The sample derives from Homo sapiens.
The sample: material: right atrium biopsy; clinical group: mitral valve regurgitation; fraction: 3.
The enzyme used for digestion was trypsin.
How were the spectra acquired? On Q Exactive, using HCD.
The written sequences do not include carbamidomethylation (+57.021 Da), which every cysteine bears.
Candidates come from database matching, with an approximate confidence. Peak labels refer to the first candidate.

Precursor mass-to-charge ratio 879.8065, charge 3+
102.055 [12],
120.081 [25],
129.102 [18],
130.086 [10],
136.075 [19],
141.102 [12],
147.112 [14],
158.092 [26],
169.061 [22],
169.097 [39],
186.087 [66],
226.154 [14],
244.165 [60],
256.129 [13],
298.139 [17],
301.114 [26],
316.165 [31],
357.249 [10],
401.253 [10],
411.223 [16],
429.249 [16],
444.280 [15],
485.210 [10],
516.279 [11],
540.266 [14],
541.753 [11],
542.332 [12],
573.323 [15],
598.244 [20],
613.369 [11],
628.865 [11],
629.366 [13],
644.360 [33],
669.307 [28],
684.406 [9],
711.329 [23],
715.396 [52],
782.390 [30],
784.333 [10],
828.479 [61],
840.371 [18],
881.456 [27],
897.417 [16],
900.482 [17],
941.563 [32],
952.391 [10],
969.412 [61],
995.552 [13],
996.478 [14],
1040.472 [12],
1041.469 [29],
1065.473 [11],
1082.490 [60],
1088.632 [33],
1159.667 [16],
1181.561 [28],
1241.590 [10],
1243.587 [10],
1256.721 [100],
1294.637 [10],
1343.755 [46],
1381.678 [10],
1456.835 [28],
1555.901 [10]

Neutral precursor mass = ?
2636.398 Da = 3 × (m/z − 1.00728).

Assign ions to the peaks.
y1+ at 147.112; y2+ at 244.165; y3+ at 357.249; y4+ at 444.280; y5+ at 573.323; y6+ at 644.360; y7+ at 715.396; y8+ at 828.479; y9+ at 941.563; y10+ at 1088.632; y11+ at 1159.667; y12+ at 1256.721; y12++ at 628.865; y13+ at 1343.755; y14+ at 1456.835; y15+ at 1555.901; b2+ at 186.087; b3+ at 301.114; b6+ at 598.244; b7+ at 711.329; b8+ at 840.371; b9+ at 969.412; b10+ at 1082.490; b11+ at 1181.561; b12+ at 1294.637; b13+ at 1381.678; y1-H2O+ at 129.102; y1-NH3+ at 130.086; y2-H2O+ at 226.154; b2-NH3+ at 169.061; b9-NH3+ at 952.391; b10-NH3+ at 1065.473; a2+ at 158.092; internal-PA-CO at 141.102; internal-PA at 169.097; internal-SPA at 256.129; internal-PAE at 298.139; internal-PAF at 316.165; internal-PAEL at 411.223; internal-PAFI at 429.249; internal-PAELE at 540.266; internal-PAFIL at 542.332; internal-PAFILA at 613.369; internal-PAELEQ[Deamidated] at 669.307; E immonium at 102.055; F immonium at 120.081; y12++ iso1 at 629.366

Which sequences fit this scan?
NADPAELEQ[Deamidated]IVLSPAFILAAESLPK
How sure: confident, 99%

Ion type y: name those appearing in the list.
y1, y2, y3, y4, y5, y6, y7, y8, y9, y10, y11, y12, y13, y14 and y15.

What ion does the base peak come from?
That peak, m/z 1256.721, is y12+: the last 12 residues (PAFILAAESLPK), charge 1+.

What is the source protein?
Collagen alpha-3(VI) chain (COL6A3, P12111), residues 977 to 1001.

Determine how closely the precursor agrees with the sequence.
The mass error is +1.0 ppm, as the calculated m/z is 879.8056.